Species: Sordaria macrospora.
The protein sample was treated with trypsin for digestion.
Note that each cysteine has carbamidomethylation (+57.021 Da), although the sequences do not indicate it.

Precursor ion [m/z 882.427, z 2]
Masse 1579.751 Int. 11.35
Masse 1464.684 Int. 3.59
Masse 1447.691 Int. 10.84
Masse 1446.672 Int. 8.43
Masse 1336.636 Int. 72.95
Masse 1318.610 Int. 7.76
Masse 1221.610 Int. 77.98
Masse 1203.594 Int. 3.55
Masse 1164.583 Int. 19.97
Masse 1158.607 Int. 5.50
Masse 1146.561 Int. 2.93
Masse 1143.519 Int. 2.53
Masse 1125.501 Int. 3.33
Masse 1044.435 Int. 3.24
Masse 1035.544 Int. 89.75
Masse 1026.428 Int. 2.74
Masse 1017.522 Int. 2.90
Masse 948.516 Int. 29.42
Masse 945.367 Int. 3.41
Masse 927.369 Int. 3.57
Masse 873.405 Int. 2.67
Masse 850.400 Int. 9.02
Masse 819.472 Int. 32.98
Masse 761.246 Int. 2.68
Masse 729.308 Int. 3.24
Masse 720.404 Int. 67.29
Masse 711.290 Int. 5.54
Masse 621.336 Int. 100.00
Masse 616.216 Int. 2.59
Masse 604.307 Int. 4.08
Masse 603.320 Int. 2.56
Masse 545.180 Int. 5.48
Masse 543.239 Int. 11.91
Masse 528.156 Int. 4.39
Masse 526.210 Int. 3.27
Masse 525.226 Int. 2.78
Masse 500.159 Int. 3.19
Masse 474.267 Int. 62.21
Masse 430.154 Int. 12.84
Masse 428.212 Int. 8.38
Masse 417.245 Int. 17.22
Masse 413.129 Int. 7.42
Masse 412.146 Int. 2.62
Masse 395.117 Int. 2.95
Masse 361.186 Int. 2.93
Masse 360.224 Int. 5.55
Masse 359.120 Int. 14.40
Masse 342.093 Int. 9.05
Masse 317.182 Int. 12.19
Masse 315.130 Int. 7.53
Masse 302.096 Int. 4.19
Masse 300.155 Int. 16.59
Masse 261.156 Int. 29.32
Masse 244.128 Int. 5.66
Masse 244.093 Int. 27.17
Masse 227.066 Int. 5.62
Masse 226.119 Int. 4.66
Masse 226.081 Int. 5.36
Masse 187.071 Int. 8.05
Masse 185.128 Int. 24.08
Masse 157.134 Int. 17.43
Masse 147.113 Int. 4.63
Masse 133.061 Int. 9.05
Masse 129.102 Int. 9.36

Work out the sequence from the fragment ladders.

Precursor m/z 882.427 at 2+ works out to 1762.839 Da neutral mass.

y ladder from the C-terminus, baseline water + proton = 19.018:
y1 147.113: +128.095 = K
y2 261.156: +114.043 = N
y3 360.224: +99.068 = V
y4 417.245: +57.021 = G
y5 474.267: +57.022 = G
y6 621.336: +147.069 = F
y7 720.404: +99.068 = V
y8 819.472: +99.068 = V
y9 948.516: +129.044 = E
y10 1035.544: +87.028 = S
y11 1164.583: +129.039 = E
y12 1221.610: +57.027 = G
y13 1336.636: +115.026 = D
y14 1464.684: +128.048 = Q
The whole peptide (MH+) lies 299.16 above the last y ion, matching possibly L/I + W (order not shown)

Reading the b ions from the N-terminus, with a proton (1.007) as the start:
b2 185.128: +184.121 = possibly A + L/I (order not shown)
b3 300.155: +115.027 = D
b4 428.212: +128.057 = Q
b5 543.239: +115.027 = D
b? 729.308: +186.069 = possibly W, or A + D, or E + G (order not shown)
b? 1143.519: +414.211 = an open gap

Together the steps give [184.121]DQDGESEVVFGGVNK, with each open stretch written as its mass.

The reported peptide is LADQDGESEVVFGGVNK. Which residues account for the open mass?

- LA: calculated 184.121, observed 184.121
Peptide mass: 1762.837 Da (calculated).

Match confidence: near certain
Labelled peaks:
- y(1)-18, 129.102
- y(1), 147.113
- a(2), 157.134
- b(2), 185.128
- internal AD, 187.071
- internal DQ, 244.093
- y(2)-17, 244.128
- y(2), 261.156
- b(3), 300.155
- internal DGE, 302.096
- internal ADQ, 315.130
- internal DQD, 359.120
- y(3), 360.224
- internal VFGG, 361.186
- y(4), 417.245
- b(4), 428.212
- internal ADQD, 430.154
- y(5), 474.267
- b(5)-18, 525.226
- b(5)-17, 526.210
- b(5), 543.239
- y(6)-17, 604.307
- y(6), 621.336
- b(7)-18, 711.290
- y(7), 720.404
- b(7), 729.308
- y(8), 819.472
- b(9)-18, 927.369
- y(9), 948.516
- b(10)-18, 1026.428
- y(10), 1035.544
- b(11)-18, 1125.501
- b(11), 1143.519
- y(11), 1164.583
- y(12)-18, 1203.594
- y(12), 1221.610
- y(13), 1336.636
- y(14)-18, 1446.672
- y(14), 1464.684